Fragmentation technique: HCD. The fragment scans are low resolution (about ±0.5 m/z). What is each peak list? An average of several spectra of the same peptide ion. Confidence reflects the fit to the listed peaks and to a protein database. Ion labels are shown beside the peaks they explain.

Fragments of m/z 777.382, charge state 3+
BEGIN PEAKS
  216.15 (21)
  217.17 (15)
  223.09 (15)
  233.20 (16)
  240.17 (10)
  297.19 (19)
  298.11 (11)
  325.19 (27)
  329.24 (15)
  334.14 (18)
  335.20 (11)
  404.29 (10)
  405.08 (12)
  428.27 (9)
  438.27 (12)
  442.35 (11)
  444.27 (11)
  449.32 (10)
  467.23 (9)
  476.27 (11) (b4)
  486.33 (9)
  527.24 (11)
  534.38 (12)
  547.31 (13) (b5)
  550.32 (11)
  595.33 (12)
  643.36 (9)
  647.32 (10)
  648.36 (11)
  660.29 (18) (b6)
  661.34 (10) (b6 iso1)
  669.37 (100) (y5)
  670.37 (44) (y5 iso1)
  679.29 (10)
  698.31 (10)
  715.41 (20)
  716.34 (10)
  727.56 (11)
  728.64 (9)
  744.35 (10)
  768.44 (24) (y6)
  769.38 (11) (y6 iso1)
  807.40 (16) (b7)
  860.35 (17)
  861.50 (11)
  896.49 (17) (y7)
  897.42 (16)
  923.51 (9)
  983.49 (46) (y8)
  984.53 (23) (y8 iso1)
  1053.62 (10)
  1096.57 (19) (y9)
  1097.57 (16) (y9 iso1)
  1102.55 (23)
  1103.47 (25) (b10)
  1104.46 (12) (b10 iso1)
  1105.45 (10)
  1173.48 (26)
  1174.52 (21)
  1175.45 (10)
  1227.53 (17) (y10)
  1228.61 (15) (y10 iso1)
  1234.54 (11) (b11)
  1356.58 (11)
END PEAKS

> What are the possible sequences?
AFEQAIM(+15.99)PAQMLSQVPYFSR
Match confidence: 0.99